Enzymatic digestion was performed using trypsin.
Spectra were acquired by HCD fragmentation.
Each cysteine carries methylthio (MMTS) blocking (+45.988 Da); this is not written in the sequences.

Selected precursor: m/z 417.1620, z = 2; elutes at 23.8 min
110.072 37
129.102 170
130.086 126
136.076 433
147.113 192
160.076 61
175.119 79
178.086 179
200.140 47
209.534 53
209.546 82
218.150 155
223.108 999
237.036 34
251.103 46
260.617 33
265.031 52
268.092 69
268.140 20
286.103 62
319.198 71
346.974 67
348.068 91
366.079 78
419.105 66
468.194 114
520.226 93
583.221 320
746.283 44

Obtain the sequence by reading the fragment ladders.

Precursor m/z 417.1620 at 2+ works out to 832.309 Da neutral mass.

y ions read from the C-terminal end; the starting point is water plus a proton (19.018):
y1 147.113: +128.095 = K
y2 218.150: +71.037 = A
y3 319.198: +101.048 = T
y4 468.194: +148.996 = C(+45.99)
y5 583.221: +115.027 = D
y6 746.283: +163.062 = Y
From the end of the y ladder to the whole peptide (MH+): 87.03 = S

SYDCTAK is the matched peptide, and its calculated mass is 832.310 Da.

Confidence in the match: 0.99
Fragment matches: 147.113 y1, 218.150 y2, 319.198 y3, 468.194 y4, 583.221 y5, 746.283 y6, 251.103 b2, 129.102 y1-H2O, 130.086 y1-NH3, 200.140 y2-H2O, 223.108 a2, 237.036 int(DC-CO), 265.031 int(DC), 348.068 int(DCT-H2O), 366.079 int(DCT), 136.076 imm. Y